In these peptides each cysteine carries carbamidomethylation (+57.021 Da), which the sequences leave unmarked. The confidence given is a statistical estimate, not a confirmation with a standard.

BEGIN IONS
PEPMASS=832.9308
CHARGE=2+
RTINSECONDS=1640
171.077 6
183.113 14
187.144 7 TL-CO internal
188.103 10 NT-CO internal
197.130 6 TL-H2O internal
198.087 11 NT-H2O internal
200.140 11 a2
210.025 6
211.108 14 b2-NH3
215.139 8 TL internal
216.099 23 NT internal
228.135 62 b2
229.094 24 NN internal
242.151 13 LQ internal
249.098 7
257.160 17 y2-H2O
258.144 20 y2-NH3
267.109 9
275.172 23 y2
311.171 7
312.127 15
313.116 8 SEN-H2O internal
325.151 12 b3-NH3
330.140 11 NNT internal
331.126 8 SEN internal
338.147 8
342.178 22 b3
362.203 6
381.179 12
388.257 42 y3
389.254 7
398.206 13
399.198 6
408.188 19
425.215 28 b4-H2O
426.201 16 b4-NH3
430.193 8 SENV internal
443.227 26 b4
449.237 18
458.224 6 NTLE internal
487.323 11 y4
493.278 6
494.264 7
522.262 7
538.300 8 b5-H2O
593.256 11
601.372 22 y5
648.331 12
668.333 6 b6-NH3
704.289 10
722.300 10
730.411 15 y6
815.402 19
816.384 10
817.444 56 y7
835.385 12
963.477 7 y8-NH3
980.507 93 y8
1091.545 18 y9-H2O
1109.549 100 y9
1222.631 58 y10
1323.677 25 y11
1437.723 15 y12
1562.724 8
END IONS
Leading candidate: LNNTLEYSENVLQK
Confidence in the match: near certain, 99%
Formula: C72H117N19O26
Calculated monoisotopic mass: 1663.8417 Da
Error: +3.2 ppm
Intensity explained: 77%
Backbone bonds with an ion: 11 of 13
Measured neutral mass: 1663.847 Da

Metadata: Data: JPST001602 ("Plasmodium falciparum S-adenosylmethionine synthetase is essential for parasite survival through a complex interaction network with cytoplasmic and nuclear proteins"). Sample conditions: organism: Plasmodium falciparum; strain: NF54; extract: streptavidin pull-down of biotinylated proteins; method: nanoLC-MS/MS Orbitrap Exploris 480 DDA positive mode. The enzyme used for digestion was trypsin. Precursors were fragmented using HCD.